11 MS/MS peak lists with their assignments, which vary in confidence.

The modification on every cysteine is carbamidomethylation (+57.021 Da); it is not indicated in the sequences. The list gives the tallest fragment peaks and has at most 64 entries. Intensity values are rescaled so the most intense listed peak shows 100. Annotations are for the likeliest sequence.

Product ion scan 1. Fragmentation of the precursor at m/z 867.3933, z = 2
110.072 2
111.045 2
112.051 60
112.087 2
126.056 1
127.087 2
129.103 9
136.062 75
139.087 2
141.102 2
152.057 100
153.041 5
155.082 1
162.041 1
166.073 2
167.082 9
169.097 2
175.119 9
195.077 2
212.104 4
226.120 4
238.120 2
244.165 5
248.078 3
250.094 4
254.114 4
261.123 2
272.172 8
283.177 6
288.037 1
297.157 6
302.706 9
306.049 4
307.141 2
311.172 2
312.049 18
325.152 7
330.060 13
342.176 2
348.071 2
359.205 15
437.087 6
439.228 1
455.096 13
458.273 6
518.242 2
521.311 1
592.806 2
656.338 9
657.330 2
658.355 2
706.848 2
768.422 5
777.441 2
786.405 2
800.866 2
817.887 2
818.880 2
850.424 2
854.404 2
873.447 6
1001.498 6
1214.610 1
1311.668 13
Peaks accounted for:
m/z 112.087: Imm-R-NH3
m/z 175.119: y1
m/z 254.114: b3-H3PO4
m/z 325.152: b4-H3PO4
m/z 342.176: y3-NH3
m/z 359.205: y3
m/z 458.273: y4
m/z 656.338: y13^2
m/z 658.355: y6
m/z 786.405: y7
m/z 873.447: y8
m/z 1001.498: y9
m/z 1214.610: y12
m/z 1311.668: y13
Top candidate: S(ph)SPAPGGVQSQAEVPSR [65%] / SS(ph)PAPGGVQSQAEVPSR [35%]
Too few site-determining ions to place the modification firmly.
Protein's organism: Neurospora crassa
Measured neutral mass: 1732.772 Da

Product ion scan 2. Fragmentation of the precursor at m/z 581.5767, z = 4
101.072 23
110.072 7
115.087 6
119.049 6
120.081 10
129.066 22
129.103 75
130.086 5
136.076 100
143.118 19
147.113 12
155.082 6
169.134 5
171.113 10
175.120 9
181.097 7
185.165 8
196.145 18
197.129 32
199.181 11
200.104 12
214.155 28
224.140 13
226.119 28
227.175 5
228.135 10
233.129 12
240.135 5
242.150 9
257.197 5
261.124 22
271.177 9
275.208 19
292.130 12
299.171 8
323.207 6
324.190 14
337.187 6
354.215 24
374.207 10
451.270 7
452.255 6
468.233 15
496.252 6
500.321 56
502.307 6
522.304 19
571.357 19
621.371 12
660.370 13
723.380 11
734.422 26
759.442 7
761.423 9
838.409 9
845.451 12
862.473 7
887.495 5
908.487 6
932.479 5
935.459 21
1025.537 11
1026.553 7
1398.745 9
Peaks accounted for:
m/z 101.072: a1
m/z 129.066: int(AG)
m/z 129.103: y1-H2O
m/z 130.086: y1-NH3
m/z 136.076: Imm-Y
m/z 143.118: int(VA-CO)
m/z 147.113: y1
m/z 171.113: int(VA)
m/z 200.104: int(AGA)
m/z 214.155: a2
m/z 224.140: b2-H2O
m/z 226.119: int(PQ)
m/z 228.135: int(VAG)
m/z 233.129: int(PY-CO)
m/z 242.150: b2
m/z 257.197: y2-H2O
m/z 261.124: int(PY)
m/z 275.208: y2
m/z 292.130: int(YQ)
m/z 299.171: int(VAGA)
m/z 323.207: b3-H2O
m/z 324.190: b3-NH3
m/z 354.215: int(PQK)
m/z 374.207: int(PYI)
m/z 451.270: b5-H2O
m/z 452.255: b5-NH3
m/z 500.321: y4
m/z 502.307: int(KPYI)
m/z 522.304: b6-H2O
m/z 571.357: y5
m/z 621.371: b7-H2O
m/z 734.422: y6
m/z 845.451: y7-NH3
m/z 862.473: y7
m/z 1025.537: y8
m/z 1398.745: y11
Top candidate: QIVAGAVGTKPYIYQYAPQKK [90%]
PTMs: none
Mass error: +1.8 ppm
Explained intensity: 72%
Protein's organism: Neurospora crassa
Measured neutral mass: 2322.278 Da

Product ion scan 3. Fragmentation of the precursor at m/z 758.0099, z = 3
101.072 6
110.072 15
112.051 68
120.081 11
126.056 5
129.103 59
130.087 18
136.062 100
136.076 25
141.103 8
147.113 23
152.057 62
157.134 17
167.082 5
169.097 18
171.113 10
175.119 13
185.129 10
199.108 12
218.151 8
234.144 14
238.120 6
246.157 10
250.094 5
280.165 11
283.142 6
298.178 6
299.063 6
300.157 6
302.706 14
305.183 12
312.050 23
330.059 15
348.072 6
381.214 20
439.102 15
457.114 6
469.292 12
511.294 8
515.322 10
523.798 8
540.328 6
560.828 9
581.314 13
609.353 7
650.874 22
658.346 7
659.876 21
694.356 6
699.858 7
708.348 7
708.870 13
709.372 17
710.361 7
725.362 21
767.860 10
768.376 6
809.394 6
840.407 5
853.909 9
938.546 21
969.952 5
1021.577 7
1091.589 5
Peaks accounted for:
m/z 129.103: y1-H2O
m/z 130.087: y1-NH3
m/z 136.076: Imm-Y
m/z 147.113: y1
m/z 218.151: y2
m/z 305.183: y3
m/z 523.798: b10-H3PO4^2
m/z 581.314: b11-H3PO4^2
m/z 710.361: b13-H3PO4^2
m/z 725.362: p-H3PO4^3
m/z 767.860: b14-H3PO4^2
m/z 853.909: b16-H3PO4^2
Top candidate: RRPLPATGNT(ph)DEEDTAYSAK [55%] / RRPLPAT(ph)GNTDEEDTAYSAK [35%]
Too few site-determining ions to place the modification firmly.
Protein's organism: Neurospora crassa
Measured neutral mass: 2271.008 Da

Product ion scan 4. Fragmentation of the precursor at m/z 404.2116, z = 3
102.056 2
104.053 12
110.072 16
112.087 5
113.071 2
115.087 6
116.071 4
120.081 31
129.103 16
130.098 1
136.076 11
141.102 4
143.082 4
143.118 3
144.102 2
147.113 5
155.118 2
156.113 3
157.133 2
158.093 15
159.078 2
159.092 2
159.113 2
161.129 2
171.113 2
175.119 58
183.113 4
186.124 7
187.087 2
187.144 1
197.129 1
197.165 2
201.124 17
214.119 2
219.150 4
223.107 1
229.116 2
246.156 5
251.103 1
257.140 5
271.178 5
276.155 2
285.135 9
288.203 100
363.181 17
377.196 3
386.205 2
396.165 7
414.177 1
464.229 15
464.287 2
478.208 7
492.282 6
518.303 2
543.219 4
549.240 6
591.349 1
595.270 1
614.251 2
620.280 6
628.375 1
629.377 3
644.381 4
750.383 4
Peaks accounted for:
m/z 104.053: Imm-M
m/z 112.087: Imm-R-NH3
m/z 136.076: Imm-Y
m/z 158.093: y1-NH3
m/z 175.119: y1
m/z 363.181: y3
m/z 464.287: a4
m/z 478.208: y4
m/z 492.282: b4
m/z 549.240: y5
m/z 591.349: b5
m/z 620.280: y6
m/z 644.381: b6-H2O
Top candidate: KSYIVAADGMR [99%]
PTMs: none
Mass error: -3.8 ppm
Explained intensity: 31%
Protein's organism: Neurospora crassa
Measured neutral mass: 1209.613 Da

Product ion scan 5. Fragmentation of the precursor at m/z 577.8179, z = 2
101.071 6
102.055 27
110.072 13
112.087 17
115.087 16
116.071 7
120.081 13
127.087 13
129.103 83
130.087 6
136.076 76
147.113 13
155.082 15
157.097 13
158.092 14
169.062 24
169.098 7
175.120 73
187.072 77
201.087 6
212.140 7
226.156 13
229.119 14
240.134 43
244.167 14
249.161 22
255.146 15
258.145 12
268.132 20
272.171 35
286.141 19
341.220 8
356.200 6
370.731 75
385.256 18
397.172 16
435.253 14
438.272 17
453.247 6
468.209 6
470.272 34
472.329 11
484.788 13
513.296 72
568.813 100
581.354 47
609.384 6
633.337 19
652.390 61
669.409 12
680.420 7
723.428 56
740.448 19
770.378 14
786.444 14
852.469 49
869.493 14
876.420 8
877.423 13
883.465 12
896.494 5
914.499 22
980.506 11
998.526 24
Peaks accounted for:
m/z 102.055: a1
m/z 112.087: Imm-R-NH3
m/z 129.103: int(GV-CO)
m/z 157.097: int(GV)
m/z 158.092: y1-NH3
m/z 169.062: b2-H2O
m/z 175.120: y1
m/z 187.072: b2
m/z 201.087: int(EA)
m/z 229.119: int(VE)
m/z 255.146: y2-NH3
m/z 258.145: a3
m/z 268.132: b3-H2O
m/z 272.171: y2
m/z 286.141: b3
m/z 370.731: y7^2
m/z 385.256: y3
m/z 397.172: b4-H2O
m/z 435.253: y8^2
m/z 468.209: b5-H2O
m/z 484.788: y9^2
m/z 513.296: y10^2
m/z 568.813: p-H2O^2
m/z 581.354: y5-NH3
m/z 652.390: y6-NH3
m/z 669.409: y6
m/z 723.428: y7-NH3
m/z 740.448: y7
m/z 770.378: b8
m/z 852.469: y8-NH3
m/z 869.493: y8
m/z 883.465: b9
m/z 980.506: b10
Top candidate: EGVEAAGRLPR [99%]
PTMs: none
Mass error: +0.8 ppm
Explained intensity: 69%
Protein's organism: Neurospora crassa
Measured neutral mass: 1153.621 Da

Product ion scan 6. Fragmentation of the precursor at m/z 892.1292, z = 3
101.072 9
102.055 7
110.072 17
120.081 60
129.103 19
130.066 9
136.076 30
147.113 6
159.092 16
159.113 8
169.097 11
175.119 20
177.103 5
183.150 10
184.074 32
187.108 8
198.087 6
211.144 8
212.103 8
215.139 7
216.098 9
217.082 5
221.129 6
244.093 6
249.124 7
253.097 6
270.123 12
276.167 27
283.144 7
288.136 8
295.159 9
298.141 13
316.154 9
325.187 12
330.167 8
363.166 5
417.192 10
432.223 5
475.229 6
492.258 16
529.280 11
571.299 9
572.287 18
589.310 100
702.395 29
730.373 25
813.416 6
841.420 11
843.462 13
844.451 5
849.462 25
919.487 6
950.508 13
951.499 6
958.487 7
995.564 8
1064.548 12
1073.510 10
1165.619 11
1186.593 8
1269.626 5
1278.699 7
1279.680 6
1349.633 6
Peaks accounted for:
m/z 101.072: Imm-Q
m/z 102.055: Imm-E
m/z 110.072: Imm-H
m/z 120.081: Imm-F
m/z 136.076: Imm-Y
m/z 159.113: a2
m/z 169.097: b2-H2O
m/z 175.119: y1
m/z 183.150: int(LP-CO)
m/z 187.108: b2
m/z 198.087: int(NT-H2O)
m/z 211.144: int(LP)
m/z 212.103: int(PN)
m/z 216.098: int(NT)
m/z 217.082: int(SE)
m/z 221.129: int(TF-CO)
m/z 249.124: int(TF)
m/z 295.159: y5^2
m/z 298.141: b3-H2O
m/z 316.154: b3
m/z 325.187: int(PNL)
m/z 330.167: int(SEL)
m/z 363.166: int(FNT)
m/z 475.229: y4-NH3
m/z 492.258: y4
m/z 572.287: y5-NH3
m/z 589.310: y5
m/z 702.395: y6
m/z 841.420: b8
m/z 849.462: y7
m/z 950.508: y8
m/z 1064.548: y9
m/z 1278.699: b12
Top candidate: VSELFAGHPNLIQGFNTFLPPGYR [99%]
PTMs: none
Mass error: -1.7 ppm
Explained intensity: 62%
Protein's organism: Neurospora crassa
Measured neutral mass: 2673.366 Da

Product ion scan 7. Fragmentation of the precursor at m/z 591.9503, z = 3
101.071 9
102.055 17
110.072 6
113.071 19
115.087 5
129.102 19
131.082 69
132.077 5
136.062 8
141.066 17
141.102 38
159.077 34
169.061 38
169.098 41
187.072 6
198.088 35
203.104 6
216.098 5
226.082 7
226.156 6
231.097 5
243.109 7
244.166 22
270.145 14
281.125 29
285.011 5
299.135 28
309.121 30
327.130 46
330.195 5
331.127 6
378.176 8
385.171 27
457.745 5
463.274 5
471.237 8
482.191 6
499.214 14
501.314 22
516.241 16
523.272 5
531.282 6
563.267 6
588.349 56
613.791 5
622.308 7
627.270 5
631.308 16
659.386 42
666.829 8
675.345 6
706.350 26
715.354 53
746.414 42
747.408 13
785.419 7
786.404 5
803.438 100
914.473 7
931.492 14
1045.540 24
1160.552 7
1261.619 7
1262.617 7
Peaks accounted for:
m/z 101.071: Imm-Q
m/z 102.055: a1
m/z 129.102: y1-H2O
m/z 141.102: int(PA-CO)
m/z 159.077: a2
m/z 169.061: b2-H2O
m/z 169.098: int(PA)
m/z 187.072: b2
m/z 216.098: a3
m/z 226.082: b3-H2O
m/z 226.156: y2-H2O
m/z 243.109: int(NQ)
m/z 244.166: y2
m/z 270.145: int(TPA)
m/z 327.130: b4-H2O
m/z 330.195: y6^2
m/z 331.127: int(TDN)
m/z 385.171: int(PATD)
m/z 499.214: int(PATDN)
m/z 501.314: y4
m/z 523.272: y10^2
m/z 588.349: y5
m/z 622.308: y12-H2O^2
m/z 627.270: int(PATDNQ)
m/z 631.308: y12^2
m/z 659.386: y6
m/z 666.829: y13^2
m/z 706.350: y14-H2O^2
m/z 715.354: y14^2
m/z 746.414: y7
m/z 785.419: y8-H2O
m/z 786.404: y8-NH3
m/z 803.438: y8
m/z 914.473: y9-NH3
m/z 931.492: y9
m/z 1045.540: y10
m/z 1160.552: y11
m/z 1261.619: y12
m/z 1262.617: y12 isotope
Top candidate: EGGTPATDNQGSASTRPK [99%]
PTMs: none
Mass error: +0.1 ppm
Explained intensity: 70%
Protein's organism: Neurospora crassa
Measured neutral mass: 1772.829 Da

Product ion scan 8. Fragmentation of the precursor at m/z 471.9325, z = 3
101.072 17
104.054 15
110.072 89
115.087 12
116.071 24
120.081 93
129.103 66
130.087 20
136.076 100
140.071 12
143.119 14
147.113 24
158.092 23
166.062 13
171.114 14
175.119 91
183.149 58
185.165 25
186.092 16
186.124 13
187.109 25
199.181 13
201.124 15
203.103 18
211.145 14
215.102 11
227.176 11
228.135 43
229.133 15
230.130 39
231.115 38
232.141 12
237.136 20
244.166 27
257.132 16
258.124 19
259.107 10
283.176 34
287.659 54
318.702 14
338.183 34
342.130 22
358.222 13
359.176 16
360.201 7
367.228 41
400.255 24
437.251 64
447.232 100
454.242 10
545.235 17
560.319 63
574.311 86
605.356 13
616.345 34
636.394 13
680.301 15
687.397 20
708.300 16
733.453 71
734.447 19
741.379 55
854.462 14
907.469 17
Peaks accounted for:
m/z 101.072: Imm-Q
m/z 158.092: y1-NH3
m/z 175.119: y1
m/z 186.124: b2
m/z 232.141: y2
m/z 342.130: int(PED)
m/z 360.201: y3
m/z 400.255: b4
m/z 447.232: y4
m/z 560.319: y5
m/z 741.379: b7
m/z 854.462: b8
Top candidate: KGTLPEDIISQGR [90%]
PTMs: none
Mass error: +9.4 ppm
Explained intensity: 22%
Protein's organism: Neurospora crassa
Measured neutral mass: 1412.776 Da

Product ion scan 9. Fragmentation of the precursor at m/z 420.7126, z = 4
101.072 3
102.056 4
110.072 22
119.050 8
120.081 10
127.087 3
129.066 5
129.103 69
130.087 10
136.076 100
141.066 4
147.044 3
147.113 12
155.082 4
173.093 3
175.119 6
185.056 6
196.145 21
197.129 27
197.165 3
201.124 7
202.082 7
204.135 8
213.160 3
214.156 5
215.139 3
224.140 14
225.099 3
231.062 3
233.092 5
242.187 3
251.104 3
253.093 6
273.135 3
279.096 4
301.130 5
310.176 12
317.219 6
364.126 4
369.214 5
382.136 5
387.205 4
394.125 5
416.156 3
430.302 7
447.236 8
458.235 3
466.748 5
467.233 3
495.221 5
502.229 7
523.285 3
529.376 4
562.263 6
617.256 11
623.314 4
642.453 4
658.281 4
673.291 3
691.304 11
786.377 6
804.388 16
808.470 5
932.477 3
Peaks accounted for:
m/z 101.072: a1
m/z 102.056: Imm-E
m/z 110.072: Imm-H
m/z 129.103: y1-H2O
m/z 130.087: y1-NH3
m/z 136.076: Imm-Y
m/z 147.113: y1
m/z 214.156: a2
m/z 224.140: b2-H2O
m/z 225.099: int(DH-CO)
m/z 231.062: int(DD)
m/z 242.187: int(LK)
m/z 251.104: int(YD-CO)
m/z 253.093: int(DH)
m/z 273.135: int(HY-CO)
m/z 279.096: int(YD)
m/z 301.130: int(HY)
m/z 310.176: y2
m/z 364.126: int(EDH-H2O)
m/z 382.136: int(EDH)
m/z 387.205: b3-H2O
m/z 394.125: int(YDD)
m/z 416.156: int(DHY)
m/z 447.236: y3
m/z 458.235: y7-NH3^2
m/z 466.748: y7^2
m/z 495.221: int(LEDH)
m/z 502.229: b4-H2O
m/z 523.285: y8^2
m/z 562.263: y4
m/z 617.256: b5-H2O
m/z 673.291: y5-H2O
m/z 691.304: y5
m/z 786.377: y6-H2O
m/z 804.388: y6
m/z 932.477: y7
Top candidate: QLYDDLKLEDHYK [99%]
PTMs: none
Mass error: +0.6 ppm
Explained intensity: 69%
Protein's organism: Neurospora crassa
Measured neutral mass: 1678.821 Da

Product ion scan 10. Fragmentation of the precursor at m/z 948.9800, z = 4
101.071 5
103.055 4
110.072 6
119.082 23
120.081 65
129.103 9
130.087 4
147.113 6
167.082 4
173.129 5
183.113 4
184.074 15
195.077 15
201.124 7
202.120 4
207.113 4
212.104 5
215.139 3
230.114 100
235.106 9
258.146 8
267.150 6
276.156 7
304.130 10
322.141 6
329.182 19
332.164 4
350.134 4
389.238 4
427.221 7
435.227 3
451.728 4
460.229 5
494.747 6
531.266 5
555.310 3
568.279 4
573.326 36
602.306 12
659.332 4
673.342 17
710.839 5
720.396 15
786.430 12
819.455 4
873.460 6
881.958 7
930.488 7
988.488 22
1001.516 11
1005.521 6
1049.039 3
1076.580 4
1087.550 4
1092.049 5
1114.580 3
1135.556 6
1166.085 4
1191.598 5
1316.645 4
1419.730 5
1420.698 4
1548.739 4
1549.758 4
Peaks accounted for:
m/z 101.071: Imm-Q
m/z 110.072: Imm-H
m/z 120.081: Imm-F
m/z 129.103: y1-H2O
m/z 130.087: y1-NH3
m/z 147.113: y1
m/z 173.129: int(LS-CO)
m/z 183.113: int(LS-H2O)
m/z 201.124: int(LS)
m/z 202.120: a2
m/z 207.113: int(FS-CO)
m/z 212.104: b2-H2O
m/z 215.139: int(TL)
m/z 230.114: b2
m/z 235.106: int(FS)
m/z 258.146: y2-H2O
m/z 276.156: y2
m/z 304.130: int(FSS-H2O)
m/z 322.141: int(FSS)
m/z 329.182: b3
m/z 350.134: int(SDF)
m/z 389.238: y3
m/z 427.221: int(PSLE)
m/z 460.229: int(PPHQ)
m/z 531.266: int(PPHQA)
m/z 555.310: y5-H2O
m/z 573.326: y5
m/z 602.306: int(PPHQAA)
m/z 720.396: y6
m/z 819.455: y7
m/z 873.460: y15-NH3^2
m/z 881.958: y15^2
m/z 930.488: b9
m/z 1001.516: b10
m/z 1076.580: y9
m/z 1092.049: y19^2
m/z 1114.580: b11
m/z 1135.556: b31^3
m/z 1316.645: b13
m/z 1419.730: y12
Top candidate: TQVPPHQAAALSDFFSSFVTLEDLDKEVFPSLEK [90%]
PTMs: none
Mass error: -0.7 ppm
Explained intensity: 71%
Protein's organism: Neurospora crassa
Measured neutral mass: 3791.891 Da

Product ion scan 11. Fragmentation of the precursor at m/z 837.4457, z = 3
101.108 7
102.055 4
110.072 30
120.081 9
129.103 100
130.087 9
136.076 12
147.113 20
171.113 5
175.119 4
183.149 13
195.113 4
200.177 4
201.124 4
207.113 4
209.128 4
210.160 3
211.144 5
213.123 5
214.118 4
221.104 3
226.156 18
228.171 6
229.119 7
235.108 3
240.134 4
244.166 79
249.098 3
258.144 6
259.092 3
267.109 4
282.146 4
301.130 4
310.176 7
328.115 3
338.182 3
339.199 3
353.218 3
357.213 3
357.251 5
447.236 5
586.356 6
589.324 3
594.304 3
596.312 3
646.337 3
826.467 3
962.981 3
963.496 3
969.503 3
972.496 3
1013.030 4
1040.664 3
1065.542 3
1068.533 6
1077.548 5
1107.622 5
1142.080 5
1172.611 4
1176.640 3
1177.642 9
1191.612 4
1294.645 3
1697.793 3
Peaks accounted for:
m/z 101.108: a1
m/z 102.055: Imm-E
m/z 120.081: Imm-F
m/z 129.103: y1-H2O
m/z 130.087: y1-NH3
m/z 136.076: Imm-Y
m/z 147.113: y1
m/z 200.177: a2
m/z 210.160: b2-H2O
m/z 211.144: b2-NH3
m/z 226.156: y2-H2O
m/z 228.171: b2
m/z 244.166: y2
m/z 339.199: b3-H2O
m/z 357.213: b3
m/z 357.251: y3
m/z 586.356: y6
m/z 962.981: b17^2
m/z 1013.030: y19^2
m/z 1068.533: b20-H2O^2
m/z 1077.548: b20^2
m/z 1142.080: y21^2
m/z 1191.612: y22^2
Top candidate: KVEESSSISSFYLRPVDGATLPK [90%]
PTMs: none
Mass error: +3.5 ppm
Explained intensity: 62%
Protein's organism: Neurospora crassa
Measured neutral mass: 2509.315 Da

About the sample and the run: Organism of origin: Neurospora crassa. Cleavage enzyme: trypsin. MS used: Q Exactive.